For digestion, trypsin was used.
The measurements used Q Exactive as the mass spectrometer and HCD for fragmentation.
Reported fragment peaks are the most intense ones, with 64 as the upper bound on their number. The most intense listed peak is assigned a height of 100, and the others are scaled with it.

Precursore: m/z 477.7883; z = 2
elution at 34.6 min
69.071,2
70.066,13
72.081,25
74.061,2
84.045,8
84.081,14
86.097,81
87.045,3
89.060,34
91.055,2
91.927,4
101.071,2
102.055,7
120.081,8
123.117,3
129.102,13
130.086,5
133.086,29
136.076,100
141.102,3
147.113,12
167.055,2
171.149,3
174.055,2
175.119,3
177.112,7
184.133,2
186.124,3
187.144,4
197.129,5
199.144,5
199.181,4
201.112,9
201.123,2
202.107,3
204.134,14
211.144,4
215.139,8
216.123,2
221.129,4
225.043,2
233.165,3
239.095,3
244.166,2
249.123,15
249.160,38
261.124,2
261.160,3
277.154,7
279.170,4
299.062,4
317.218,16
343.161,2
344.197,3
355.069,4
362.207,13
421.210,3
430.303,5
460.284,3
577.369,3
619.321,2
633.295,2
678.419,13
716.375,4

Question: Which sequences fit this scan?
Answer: YLTFIIGK (0.99)

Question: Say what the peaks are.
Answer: Y immonium at 136.08; L/I immonium at 86.10; a2 at 249.16; y3 at 317.22; TF internal at 249.12; y2 at 204.13; K-NH3 immonium at 84.08; y6 at 678.42; LTF internal at 362.21; y1-H2O at 129.10; y1 at 147.11; LT internal at 215.14; F immonium at 120.08; b2 at 277.15; y1-NH3 at 130.09; LT-H2O internal at 197.13; y4 at 430.30; TF-CO internal at 221.13; LT-CO internal at 187.14; y5 at 577.37; FI-CO internal at 233.17; y2-H2O at 186.12; FI internal at 261.16; LTF-H2O internal at 344.20; T immonium at 74.06

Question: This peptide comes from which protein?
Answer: Chemotaxis protein CheW (Cthe_0809, A3DDL5, Acetivibrio thermocellus), residues 20 to 27.

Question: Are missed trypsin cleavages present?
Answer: No.

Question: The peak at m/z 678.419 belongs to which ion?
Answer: The signal at m/z 678.419 is annotated y6: the last 6 residues (TFIIGK), charge 1+.

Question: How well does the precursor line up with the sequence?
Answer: The error is +3.6 ppm relative to the theoretical m/z of 477.7866.